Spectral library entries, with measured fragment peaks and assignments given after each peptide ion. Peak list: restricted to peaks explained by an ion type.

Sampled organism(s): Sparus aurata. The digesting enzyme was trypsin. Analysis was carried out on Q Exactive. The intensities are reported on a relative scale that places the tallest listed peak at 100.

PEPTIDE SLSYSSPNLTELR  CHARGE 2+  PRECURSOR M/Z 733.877
1016.54|66.65 (y9)
929.50|46.24 (y8)
842.47|100.00 (y7)
421.74|17.47 (y7^2)
288.20|15.81 (y2)
288.15|28.34 (b3)
270.14|31.03 (b3-H2O)
201.12|32.86 (b2)
175.12|17.99 (y1)
173.13|49.44 (a2)
136.08|37.48 (Y immonium)
Confidence: 0.99